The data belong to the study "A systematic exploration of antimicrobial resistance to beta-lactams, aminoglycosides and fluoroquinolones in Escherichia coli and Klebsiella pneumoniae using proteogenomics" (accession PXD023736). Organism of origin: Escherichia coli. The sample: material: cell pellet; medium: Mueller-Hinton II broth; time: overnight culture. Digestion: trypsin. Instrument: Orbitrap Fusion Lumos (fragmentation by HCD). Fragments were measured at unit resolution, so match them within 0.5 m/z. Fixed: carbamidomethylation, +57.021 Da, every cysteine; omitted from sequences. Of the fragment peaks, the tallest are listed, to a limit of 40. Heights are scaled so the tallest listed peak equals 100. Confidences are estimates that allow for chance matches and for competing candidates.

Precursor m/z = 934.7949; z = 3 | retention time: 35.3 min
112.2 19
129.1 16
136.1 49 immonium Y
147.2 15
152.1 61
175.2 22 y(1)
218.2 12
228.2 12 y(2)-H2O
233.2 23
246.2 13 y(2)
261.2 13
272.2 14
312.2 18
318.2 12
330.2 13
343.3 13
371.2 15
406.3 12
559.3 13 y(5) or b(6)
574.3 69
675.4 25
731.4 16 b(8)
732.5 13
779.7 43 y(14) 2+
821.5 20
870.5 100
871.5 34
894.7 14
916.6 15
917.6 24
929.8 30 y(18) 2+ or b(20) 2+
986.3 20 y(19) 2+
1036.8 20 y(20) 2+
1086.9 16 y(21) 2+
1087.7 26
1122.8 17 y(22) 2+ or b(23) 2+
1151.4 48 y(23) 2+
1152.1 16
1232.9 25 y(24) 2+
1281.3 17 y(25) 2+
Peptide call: [+26.0157]-GGTPYGATTIAGGDGSRQPSQEELSIAR - 0.30